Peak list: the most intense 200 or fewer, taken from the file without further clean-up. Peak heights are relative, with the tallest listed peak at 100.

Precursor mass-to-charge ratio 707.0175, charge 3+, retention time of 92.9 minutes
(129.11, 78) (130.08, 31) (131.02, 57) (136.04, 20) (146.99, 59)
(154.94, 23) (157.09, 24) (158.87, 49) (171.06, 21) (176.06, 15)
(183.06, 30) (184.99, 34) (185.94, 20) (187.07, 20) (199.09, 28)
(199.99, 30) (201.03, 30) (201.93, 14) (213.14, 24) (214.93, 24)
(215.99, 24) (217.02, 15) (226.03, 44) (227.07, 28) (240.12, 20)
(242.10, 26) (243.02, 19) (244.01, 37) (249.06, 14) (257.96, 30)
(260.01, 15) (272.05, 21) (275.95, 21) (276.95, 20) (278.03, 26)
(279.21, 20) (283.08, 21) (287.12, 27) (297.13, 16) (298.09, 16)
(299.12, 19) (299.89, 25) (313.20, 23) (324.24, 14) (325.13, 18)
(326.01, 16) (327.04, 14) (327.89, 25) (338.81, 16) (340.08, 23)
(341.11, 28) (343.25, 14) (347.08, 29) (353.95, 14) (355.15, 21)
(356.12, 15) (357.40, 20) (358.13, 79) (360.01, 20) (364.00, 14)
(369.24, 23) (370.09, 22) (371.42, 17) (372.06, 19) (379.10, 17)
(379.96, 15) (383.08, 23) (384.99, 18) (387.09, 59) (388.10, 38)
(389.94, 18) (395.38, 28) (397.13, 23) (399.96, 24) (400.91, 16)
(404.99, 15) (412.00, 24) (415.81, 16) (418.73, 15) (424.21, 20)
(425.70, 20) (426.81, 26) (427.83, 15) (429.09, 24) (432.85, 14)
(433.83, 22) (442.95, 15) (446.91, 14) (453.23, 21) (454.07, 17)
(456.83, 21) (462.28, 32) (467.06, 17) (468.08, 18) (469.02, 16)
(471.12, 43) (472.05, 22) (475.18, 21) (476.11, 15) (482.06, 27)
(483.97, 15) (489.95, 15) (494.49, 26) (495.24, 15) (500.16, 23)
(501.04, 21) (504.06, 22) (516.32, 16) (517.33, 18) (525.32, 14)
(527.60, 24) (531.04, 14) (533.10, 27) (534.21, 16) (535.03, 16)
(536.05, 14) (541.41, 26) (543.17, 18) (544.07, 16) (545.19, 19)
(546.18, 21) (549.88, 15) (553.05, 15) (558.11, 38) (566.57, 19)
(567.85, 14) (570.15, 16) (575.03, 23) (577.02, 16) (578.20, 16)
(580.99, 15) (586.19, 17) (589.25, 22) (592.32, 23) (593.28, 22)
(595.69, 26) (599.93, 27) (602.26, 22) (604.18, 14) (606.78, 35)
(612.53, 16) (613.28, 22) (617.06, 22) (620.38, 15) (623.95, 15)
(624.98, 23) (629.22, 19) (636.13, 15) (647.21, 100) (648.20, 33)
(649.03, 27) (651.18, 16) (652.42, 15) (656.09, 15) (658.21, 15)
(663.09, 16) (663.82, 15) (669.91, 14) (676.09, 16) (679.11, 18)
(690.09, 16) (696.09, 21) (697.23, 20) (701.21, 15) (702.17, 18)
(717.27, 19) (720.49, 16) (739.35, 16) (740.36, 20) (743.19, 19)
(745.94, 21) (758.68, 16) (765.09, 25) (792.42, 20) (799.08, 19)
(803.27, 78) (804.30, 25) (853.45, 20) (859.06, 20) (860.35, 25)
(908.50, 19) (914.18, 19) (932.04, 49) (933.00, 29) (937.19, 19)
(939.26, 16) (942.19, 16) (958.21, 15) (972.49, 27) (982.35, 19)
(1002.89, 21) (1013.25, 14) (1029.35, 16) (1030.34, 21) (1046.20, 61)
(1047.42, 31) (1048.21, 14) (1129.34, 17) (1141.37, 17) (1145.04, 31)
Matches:
* SAQALVEQM(ox)VNEGVNADSIK, probability 99%
PTMs: oxidation on M9
Chemical formula: C87H147N25O34S
Theoretical neutral mass: 2118.0263 Da
Cleavages seen: 12 of 19
Protein match: Dystrophin (DMD, P11532)
Species: Homo sapiens
Explained peaks: 129.11 [y1-H2O], 131.02 [a2], 146.99 [y1], 158.87 [b2], 260.01 [y2], 347.08 [y3], 358.13 [b4], 462.28 [y4], 471.12 [b5], 533.10 [y5], 570.15 [b6], 647.21 [y6], 648.20 [y6 isotope], 803.27 [y8], 804.30 [y8 isotope], 1046.20 [y10]

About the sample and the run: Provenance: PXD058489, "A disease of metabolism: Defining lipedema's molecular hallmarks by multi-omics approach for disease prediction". The sample derives from Homo sapiens. Sample details: run type: fraction series; material: subcutaneous adipose tissue; fraction: gel slice 1. The protein sample was treated with trypsin for digestion. Data acquired on Orbitrap Fusion Lumos. Fragment tolerance: 0.5 m/z.